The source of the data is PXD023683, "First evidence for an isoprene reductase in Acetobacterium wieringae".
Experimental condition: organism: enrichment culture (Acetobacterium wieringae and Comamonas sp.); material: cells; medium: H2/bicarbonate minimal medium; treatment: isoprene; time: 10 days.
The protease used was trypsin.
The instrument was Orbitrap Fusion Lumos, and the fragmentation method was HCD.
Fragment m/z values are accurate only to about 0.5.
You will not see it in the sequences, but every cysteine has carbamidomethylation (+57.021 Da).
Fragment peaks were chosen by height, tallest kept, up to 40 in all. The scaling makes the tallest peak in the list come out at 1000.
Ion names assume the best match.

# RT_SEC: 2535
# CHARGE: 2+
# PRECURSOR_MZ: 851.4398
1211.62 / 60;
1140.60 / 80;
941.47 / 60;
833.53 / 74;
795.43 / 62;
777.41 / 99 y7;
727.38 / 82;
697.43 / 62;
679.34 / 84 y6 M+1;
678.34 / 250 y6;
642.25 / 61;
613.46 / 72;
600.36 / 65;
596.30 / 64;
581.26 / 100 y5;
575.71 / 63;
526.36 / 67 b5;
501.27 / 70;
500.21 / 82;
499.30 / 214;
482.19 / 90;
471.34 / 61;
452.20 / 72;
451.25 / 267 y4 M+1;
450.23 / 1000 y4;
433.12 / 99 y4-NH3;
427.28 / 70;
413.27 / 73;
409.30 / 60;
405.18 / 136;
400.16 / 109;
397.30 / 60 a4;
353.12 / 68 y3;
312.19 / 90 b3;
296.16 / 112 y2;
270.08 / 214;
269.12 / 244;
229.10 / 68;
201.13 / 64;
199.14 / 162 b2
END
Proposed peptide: VVILTPNGMVPMPGNY
Certainty: 99%
Other candidates: none close
PTMs: none; Theoretical neutral mass: 1700.8630 Da; Precursor error: +1.2 ppm; Cleavages seen: 9 of 15; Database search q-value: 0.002; Neutral mass: 1700.865 Da